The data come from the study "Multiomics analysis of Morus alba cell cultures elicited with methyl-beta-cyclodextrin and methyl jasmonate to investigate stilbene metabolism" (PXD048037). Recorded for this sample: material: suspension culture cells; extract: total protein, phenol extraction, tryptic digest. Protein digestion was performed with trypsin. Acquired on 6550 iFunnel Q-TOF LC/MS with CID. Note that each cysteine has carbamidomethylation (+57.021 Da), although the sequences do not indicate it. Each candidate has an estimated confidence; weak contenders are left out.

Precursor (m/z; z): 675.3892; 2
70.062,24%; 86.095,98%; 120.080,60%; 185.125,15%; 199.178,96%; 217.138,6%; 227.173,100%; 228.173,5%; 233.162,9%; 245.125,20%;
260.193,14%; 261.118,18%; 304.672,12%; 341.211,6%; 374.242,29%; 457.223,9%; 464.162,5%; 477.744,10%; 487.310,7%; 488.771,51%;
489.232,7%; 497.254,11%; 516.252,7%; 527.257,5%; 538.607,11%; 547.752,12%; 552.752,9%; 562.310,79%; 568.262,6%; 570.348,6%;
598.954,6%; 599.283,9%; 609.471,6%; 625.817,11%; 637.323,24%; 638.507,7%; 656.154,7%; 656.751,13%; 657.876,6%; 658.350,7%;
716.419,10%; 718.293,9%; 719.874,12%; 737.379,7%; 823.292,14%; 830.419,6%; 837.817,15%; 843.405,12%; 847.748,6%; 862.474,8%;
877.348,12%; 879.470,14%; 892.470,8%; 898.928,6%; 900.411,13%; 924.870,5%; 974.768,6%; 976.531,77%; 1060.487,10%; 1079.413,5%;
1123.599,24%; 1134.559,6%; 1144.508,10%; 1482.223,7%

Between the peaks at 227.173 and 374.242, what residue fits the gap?
Gap of 147.069 observed, consistent with residue mass 147.068 for phenylalanine (F).

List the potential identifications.
LIFPYLDLDIK
Confidence in the match: secure

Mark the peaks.
| m/z | ion |
|---|---|
| 227.173 | b2 |
| 86.095 | Imm-L/I |
| 199.178 | a2 |
| 562.310 | y9 2+ |
| 976.531 | y8 |
| 120.080 | Imm-F |
| 488.771 | y8 2+ |
| 374.242 | b3 |
| 70.062 | Imm-P |
| 1123.599 | y9 |
| 260.193 | y2 |
| 879.470 | y7 |
| 716.419 | y6 |
| 862.474 | b7 |
| 489.232 | internal PYLD |

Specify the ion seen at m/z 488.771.
m/z 488.771 is labelled y8 2+, which refers to the last 8 residues (PYLDLDIK), charge 2+.